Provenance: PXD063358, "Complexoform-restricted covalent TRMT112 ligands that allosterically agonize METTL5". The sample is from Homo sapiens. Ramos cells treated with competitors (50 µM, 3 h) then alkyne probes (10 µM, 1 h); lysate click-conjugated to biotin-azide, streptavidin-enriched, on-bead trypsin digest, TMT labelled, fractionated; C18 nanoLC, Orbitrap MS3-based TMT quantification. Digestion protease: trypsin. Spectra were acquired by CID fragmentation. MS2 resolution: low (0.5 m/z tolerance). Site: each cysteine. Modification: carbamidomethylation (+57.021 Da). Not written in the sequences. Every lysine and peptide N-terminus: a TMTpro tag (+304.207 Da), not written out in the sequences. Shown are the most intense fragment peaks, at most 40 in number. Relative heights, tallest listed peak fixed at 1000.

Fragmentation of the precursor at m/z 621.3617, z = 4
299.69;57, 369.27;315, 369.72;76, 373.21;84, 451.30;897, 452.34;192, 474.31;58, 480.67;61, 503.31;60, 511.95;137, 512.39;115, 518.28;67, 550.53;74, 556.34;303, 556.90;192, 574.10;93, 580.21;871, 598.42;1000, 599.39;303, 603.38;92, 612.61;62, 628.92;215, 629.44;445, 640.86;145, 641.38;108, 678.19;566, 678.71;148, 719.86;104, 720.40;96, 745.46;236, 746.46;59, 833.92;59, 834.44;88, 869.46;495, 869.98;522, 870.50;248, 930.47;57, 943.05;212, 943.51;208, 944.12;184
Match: KPGNFQGTLDAFFK
Posterior probability: 99%
Mods: only the fixed ones
Elemental formula: C98[13C]21H183N21[15N]6O29
Calculated monoisotopic mass: 2481.4202 Da
Precursor error: -1.0 ppm
Intensity explained: 46%
From protein: Mitochondrial glutathione transporter SLC25A40 (SLC25A40, Q8TBP6)
Position in protein: 80-93
Taxon: Homo sapiens
Order taken from the database: P2-N4, F5-Q6, G7-T8, L9-D10
Matched peaks: y2 598.42, y1 451.30, b11 2+ 869.98, b1 2+ 369.27, y2 isotope 599.39, y3 745.46, b12 2+ 943.05, y1 isotope 452.34, b6 2+ 640.86, b8 2+ 719.86, y3 2+ 373.21, b4 2+ 503.31, y3 isotope 746.46, b10 2+ 833.92, y2 2+ 299.69